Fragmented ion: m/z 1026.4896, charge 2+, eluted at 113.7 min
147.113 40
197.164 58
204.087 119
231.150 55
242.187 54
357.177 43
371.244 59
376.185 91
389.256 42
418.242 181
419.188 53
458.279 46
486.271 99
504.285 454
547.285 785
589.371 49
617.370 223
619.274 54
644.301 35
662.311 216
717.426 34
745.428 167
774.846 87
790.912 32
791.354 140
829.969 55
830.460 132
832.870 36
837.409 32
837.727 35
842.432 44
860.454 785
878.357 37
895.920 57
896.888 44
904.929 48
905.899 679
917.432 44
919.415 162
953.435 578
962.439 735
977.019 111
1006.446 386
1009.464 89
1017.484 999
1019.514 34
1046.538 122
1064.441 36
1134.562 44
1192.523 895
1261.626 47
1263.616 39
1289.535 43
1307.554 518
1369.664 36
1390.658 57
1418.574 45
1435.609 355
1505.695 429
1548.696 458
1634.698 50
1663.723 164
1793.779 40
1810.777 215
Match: KIFDLQDWSQEDERDK (confidence 0.99)
Mods: none
Formula: C89H134N24O32
Calculated monoisotopic mass: 2050.9596 Da
Precursor mass error: +2.5 ppm
Share of listed intensity explained: 89%
Bonds covered: 15 of 15
Protein's organism: Mus musculus
Residues whose order the peaks leave open: none
Ion assignments:
147.113  y1
242.187  b2
357.177  DLQ internal
371.244  b3-H2O
376.185  IFD internal
389.256  b3
418.242  y3
486.271  b4-H2O
504.285  b4
547.285  y4
589.371  a5
617.370  b5
644.301  y5-H2O
662.311  y5
745.428  b6
774.846  y12²⁺
791.354  y6
860.454  b7
895.920  b14²⁺
896.888  y14-H2O²⁺
905.899  y14²⁺
919.415  y7
953.435  b15²⁺
962.439  y15²⁺
1006.446  y8
1017.484  precursor-H2O²⁺
1046.538  b8
1192.523  y9
1261.626  b10
1289.535  y10-H2O
1307.554  y10
1390.658  b11
1418.574  y11-NH3
1435.609  y11
1505.695  b12
1548.696  y12
1663.723  y13
1793.779  y14-NH3
1810.777  y14

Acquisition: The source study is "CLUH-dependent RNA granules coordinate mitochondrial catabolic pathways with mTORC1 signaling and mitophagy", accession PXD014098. Sample species: Mus musculus. Conditions of this sample: material: primary hepatocytes; genotype: liver-specific Cluh knockout. The proteins were cleaved with trypsin. Instrument used: Q Exactive. Fragmentation used: HCD.